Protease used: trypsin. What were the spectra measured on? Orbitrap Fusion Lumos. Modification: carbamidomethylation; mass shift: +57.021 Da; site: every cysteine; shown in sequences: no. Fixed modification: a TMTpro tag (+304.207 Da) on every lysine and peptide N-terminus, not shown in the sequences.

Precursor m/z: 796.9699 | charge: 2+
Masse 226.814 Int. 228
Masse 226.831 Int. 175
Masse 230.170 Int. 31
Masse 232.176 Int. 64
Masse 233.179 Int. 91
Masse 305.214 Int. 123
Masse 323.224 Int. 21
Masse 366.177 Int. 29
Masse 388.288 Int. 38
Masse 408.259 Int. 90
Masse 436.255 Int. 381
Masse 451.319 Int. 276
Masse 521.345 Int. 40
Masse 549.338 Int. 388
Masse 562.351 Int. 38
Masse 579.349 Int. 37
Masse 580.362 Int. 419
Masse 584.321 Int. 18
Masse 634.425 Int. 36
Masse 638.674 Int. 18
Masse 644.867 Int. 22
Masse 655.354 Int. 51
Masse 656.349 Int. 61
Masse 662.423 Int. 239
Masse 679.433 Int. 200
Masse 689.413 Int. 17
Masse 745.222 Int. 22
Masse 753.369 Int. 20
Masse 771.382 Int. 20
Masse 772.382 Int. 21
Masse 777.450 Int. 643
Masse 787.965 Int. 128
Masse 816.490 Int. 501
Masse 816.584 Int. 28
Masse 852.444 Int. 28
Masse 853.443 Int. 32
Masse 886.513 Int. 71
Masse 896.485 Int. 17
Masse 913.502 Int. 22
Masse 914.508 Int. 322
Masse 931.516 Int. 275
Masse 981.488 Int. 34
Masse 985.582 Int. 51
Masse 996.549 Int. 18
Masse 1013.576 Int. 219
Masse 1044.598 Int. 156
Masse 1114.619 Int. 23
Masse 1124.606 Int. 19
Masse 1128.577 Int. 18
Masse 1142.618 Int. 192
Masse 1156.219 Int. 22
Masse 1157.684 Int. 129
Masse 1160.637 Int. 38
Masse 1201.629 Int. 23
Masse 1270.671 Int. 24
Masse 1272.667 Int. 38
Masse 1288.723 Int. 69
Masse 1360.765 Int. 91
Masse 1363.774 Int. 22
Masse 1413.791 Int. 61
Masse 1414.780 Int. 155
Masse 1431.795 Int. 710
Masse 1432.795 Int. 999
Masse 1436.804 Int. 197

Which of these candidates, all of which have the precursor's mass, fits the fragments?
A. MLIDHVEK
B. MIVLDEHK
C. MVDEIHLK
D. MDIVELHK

A, which is MLIDHVEK. Ion types: b and y; matched: 15 for A, 7 for B, 5 for C and 5 for D.

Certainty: very strong, 99%
Fragment matches: 777.45 = b4, 816.49 = y4, 580.36 = y2, 549.34 = b2, 436.26 = b1, 914.51 = b5, 451.32 = y1, 931.52 = y5, 662.42 = b3, 1013.58 = b6, 679.43 = y3, 1142.62 = b7, 1044.60 = y6, 1157.68 = y7, 787.97 = p-H2O^2, 305.21 = whole tag, 408.26 = a1, 886.51 = a5, 985.58 = a6, 521.35 = a2, 562.35 = y2-H2O, 579.35 = y7^2, 634.43 = a3, 366.18 = int IDH, 1114.62 = a7, 913.50 = y5-H2O, 1124.61 = b7-H2O